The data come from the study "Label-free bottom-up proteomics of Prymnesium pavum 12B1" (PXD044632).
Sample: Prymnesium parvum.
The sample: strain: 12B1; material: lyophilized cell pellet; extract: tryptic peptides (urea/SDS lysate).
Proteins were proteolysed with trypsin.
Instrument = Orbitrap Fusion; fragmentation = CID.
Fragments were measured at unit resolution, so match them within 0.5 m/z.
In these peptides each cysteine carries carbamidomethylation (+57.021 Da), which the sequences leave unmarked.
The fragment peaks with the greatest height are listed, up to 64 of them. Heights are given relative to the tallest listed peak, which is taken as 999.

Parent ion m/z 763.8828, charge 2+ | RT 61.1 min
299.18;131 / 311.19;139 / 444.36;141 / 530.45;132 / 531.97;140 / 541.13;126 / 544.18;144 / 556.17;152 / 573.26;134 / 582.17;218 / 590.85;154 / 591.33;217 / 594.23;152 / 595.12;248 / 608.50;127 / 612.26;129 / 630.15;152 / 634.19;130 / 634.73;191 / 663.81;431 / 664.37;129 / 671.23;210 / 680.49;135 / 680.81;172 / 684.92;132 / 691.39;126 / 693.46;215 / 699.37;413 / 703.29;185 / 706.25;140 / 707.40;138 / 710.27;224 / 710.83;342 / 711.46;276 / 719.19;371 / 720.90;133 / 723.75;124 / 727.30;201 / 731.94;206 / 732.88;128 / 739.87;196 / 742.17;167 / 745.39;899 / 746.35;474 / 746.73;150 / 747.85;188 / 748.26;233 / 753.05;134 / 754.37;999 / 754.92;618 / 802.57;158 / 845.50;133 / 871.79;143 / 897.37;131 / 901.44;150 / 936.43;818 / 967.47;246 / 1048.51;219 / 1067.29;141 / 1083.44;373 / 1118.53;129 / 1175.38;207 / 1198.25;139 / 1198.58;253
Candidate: SLKDFPACQAYVK, probability 99%
PTMs: only the fixed ones
Molecular formula: C69H107N17O20S
Precursor error: -5.8 ppm
Matched intensity: 24%
Bond coverage: 6 of 12
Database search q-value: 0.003
Species: Prymnesium parvum
Stretches of unproven order: S1-L2, P6-C8, Q9-A10, Y11-K13
Ions assigned: 311.19 b(3)-H2O, 444.36 b(4), 573.26 b(5)-H2O, 591.33 b(5), 608.50 y(5), 663.81 y(11)(2+), 754.92 parent-H2O(2+), 901.44 b(8)-H2O, 936.43 y(8), 1083.44 y(9), 1118.53 b(10), 1198.58 y(10)